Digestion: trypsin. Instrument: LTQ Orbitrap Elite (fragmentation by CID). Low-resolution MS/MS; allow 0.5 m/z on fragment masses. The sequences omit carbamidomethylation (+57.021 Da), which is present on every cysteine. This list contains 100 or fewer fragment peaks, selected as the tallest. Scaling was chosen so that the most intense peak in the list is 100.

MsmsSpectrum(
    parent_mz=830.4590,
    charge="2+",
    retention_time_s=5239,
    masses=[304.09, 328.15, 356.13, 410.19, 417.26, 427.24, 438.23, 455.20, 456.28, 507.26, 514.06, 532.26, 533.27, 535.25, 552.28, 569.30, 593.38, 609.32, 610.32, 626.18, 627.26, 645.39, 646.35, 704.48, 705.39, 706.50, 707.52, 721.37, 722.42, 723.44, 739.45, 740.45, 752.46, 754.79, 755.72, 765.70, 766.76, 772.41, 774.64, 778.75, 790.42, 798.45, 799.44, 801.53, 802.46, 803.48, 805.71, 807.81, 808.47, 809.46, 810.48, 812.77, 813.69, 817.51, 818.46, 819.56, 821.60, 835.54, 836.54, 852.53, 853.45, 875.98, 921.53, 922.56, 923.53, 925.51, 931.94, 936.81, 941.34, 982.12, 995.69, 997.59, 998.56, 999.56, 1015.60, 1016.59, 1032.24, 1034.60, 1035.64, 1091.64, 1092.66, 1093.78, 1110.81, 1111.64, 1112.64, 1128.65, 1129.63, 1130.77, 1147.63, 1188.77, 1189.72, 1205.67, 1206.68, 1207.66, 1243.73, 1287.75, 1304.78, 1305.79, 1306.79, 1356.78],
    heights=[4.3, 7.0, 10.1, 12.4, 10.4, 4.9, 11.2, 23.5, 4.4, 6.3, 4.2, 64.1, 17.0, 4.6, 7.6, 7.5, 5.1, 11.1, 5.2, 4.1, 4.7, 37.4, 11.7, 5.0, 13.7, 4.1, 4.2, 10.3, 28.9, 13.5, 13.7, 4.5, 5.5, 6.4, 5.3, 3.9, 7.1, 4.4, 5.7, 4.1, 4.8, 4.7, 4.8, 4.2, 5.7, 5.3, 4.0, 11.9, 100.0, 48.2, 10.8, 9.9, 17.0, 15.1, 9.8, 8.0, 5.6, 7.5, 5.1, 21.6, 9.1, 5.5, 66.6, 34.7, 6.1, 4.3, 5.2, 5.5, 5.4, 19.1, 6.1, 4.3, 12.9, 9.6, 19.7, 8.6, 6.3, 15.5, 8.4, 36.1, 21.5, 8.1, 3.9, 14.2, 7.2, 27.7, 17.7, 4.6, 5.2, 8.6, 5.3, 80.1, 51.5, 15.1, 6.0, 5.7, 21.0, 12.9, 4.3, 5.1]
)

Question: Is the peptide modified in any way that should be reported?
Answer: No, nothing to report.

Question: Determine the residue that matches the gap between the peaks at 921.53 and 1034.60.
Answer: Peak-to-peak difference 113.07; matches leucine or isoleucine (L/I), residue mass 113.08.

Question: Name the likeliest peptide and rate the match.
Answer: GANLVNGLLYIDLER (confident)

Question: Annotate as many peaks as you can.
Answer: 808.47: y6 | 1205.67: y10 | 921.53: y7 | 532.26: y4 | 1206.68: y10 iso1 | 809.46: y6 iso1 | 645.39: y5 | 1091.64: y9 | 922.56: y7 iso1 | 722.42: b8-NH3 | 1128.65: b11 | 455.20: b5 | 852.53: b9 | 1092.66: y9 iso1 | 1304.78: y11 | 1015.60: b10 | 1129.63: b11 iso1 | 533.27: y4 iso1 | 1034.60: y8 | 1111.64: b11-NH3 | 739.45: b8 | 723.44: b8-NH3 iso1 | 1305.79: y11 iso1 | 998.56: b10-NH3 | 646.35: y5 iso1 | 438.23: b5-NH3 | 609.32: b7-NH3 | 417.26: y3 | 721.37: b8-H2O | 356.13: b4 | 999.56: b10-NH3 iso1 | 853.45: b9 iso1 | 1035.64: y8 iso1 | 552.28: b6-NH3 | 835.54: b9-NH3 | 569.30: b6 | 1112.64: b11-NH3 iso1 | 328.15: a4 | 1243.73: b12 | 1287.75: y11-NH3 | 821.60: prec-H2O^2 | 610.32: b7-NH3 iso1 | 1356.78: b13 | 836.54: b9-NH3 iso1 | 427.24: a5 | 790.42: y6-H2O | 740.45: b8 iso1 | 456.28: b5 iso1 | 997.59: b10-H2O | 304.09: y2

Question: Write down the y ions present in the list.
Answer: y2, y3, y4, y5, y6, y7, y8, y9, y10 and y11.

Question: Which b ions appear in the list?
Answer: b4, b5, b6, b8, b9, b10, b11, b12 and b13.